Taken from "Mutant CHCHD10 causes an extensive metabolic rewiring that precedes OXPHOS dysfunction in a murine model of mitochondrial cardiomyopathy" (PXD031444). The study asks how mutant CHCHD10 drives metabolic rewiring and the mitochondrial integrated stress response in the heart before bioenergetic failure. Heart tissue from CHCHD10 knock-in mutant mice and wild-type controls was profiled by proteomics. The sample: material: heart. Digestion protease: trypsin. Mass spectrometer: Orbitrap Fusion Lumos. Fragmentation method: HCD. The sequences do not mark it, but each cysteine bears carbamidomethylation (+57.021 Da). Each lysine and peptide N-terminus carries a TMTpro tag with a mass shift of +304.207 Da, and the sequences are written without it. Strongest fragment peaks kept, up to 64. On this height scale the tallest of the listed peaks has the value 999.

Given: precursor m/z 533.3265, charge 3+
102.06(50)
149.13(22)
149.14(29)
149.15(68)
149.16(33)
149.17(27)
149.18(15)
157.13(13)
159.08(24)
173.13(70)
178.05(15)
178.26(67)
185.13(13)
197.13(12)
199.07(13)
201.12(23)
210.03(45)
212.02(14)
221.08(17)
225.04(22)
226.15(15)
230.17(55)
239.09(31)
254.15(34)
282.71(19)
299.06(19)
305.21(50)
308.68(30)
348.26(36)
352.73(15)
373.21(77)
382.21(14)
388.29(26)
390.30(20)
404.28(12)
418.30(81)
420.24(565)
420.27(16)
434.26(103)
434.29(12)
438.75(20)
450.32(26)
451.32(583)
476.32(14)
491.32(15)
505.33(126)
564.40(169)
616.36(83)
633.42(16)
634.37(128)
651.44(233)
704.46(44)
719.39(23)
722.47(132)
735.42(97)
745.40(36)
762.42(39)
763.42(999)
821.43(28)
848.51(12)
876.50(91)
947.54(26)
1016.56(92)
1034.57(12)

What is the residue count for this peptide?
Residue count: 9.

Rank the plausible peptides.
1) IDTEIASLK: near certain

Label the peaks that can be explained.
102.06: E immonium, 157.13: int. IA-CO, 159.08: int. AS, 173.13: int. SL-CO, 185.13: int. IA, 201.12: int. SL, 282.71: y2(2+), 305.21: intact tag, 352.73: y4-H2O(2+), 390.30: a1, 418.30: b1, 451.32: y1, 505.33: a2, 564.40: y2, 616.36: b3-H2O, 633.42: y3-H2O, 634.37: b3, 651.44: y3, 704.46: y4-H2O, 722.47: y4, 735.42: a4, 745.40: b4-H2O, 763.42: b4, 848.51: a5, 876.50: b5, 947.54: b6, 1016.56: b7-H2O, 1034.57: b7

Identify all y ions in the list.
y1, y2, y3 and y4.

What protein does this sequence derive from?
Coiled-coil domain-containing protein 90B, mitochondrial (Ccdc90b, Q8C3X2), residues 213 to 221.

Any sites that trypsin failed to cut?
None present.